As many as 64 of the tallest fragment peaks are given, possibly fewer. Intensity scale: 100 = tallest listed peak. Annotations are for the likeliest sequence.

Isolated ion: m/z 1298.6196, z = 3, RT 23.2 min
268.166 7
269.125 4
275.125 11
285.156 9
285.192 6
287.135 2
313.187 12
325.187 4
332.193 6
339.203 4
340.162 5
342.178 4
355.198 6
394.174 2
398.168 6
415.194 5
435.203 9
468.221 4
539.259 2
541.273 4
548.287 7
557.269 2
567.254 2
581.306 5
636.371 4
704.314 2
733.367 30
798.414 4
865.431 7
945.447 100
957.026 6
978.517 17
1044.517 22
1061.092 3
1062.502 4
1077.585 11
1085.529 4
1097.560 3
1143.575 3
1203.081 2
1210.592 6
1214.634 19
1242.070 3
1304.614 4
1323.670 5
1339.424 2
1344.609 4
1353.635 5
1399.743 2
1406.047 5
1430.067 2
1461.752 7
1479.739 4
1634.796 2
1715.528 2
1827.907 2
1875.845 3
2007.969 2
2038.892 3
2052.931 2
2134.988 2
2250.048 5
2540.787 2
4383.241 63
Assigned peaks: {"y(4)": 332.193, "y(5)": 435.203, "y(6)": 548.287, "y(8)": 733.367, "y(10)": 945.447, "y(11)": 1044.517, "y(12)": 1143.575, "y(15)": 1479.739, "y(25)++": 1203.081, "b(4)": 313.187, "b(10)": 798.414, "b(8)-H2O": 581.306, "a(4)": 285.192, "internal GTQ-H2O": 269.125, "internal GTQ": 287.135, "internal VNQ": 342.178, "internal PDGQ": 398.168}
Possible peptides:
- AAVAAGGTQALYDWNGVNQGNANGNHQAVVPDGQLCGAGK (prob. 90%)
PTMs: none
Chemical formula: C164H253N53O56S
Theoretical neutral mass: 3892.8299 Da
Precursor error: +1.8 ppm
Cleavages seen: 11 of 39
Order not fixed by the main ion series: A1-A4, A5-A10, L11-N15, G16-N25, H26-A28, P31-D32, G33-Q34, G37-K40

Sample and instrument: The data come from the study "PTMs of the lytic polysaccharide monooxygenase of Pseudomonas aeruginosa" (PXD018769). Taxonomy: Pseudomonas aeruginosa. Sample details: material: purified CbpD protein. Protease used: trypsin. Acquired on Q Exactive.